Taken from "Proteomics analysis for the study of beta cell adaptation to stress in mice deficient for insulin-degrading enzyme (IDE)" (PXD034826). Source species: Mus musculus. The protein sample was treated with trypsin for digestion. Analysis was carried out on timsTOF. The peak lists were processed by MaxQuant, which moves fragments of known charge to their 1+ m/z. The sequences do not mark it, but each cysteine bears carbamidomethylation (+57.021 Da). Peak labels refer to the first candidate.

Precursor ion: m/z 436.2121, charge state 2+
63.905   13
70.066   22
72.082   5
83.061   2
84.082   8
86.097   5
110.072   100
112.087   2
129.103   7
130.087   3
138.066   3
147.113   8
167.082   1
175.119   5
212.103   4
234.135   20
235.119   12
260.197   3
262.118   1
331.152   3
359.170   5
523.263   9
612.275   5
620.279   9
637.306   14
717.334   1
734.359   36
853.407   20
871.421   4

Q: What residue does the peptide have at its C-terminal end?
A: Arginine [R].

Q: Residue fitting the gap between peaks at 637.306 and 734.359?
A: Observed 97.053, residue mass 97.053, matched to proline (P).

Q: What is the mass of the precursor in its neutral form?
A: 870.410 Da, calculated as (m/z − 1.00728) × 2.

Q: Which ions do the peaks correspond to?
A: 175.119 y1 +R, 523.263 y4 +FNS, 637.306 y5 +N, 734.359 y6 +P, 235.119 b2 +HP, 359.170 y3-NH3, 620.279 y5-NH3, 717.334 y6-NH3, 331.152 b3-H2O, 871.421 precursor, 212.103 int(PN), 262.118 int(NF), 70.066 imm. P, 110.072 imm. H, 112.087 imm. R-NH3

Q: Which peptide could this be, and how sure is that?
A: HPNFNSR
Confidence in the match: 99%

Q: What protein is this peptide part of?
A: Trypsin-4 (Try4, Q9R0T7), residues 96 to 102 (not unique: other genes encoding it, 1).

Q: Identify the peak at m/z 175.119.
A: The peak at m/z 175.119 is y1: the last residue (R), charge 1+.

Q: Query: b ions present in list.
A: b2.

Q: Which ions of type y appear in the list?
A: y1, y4, y5 and y6.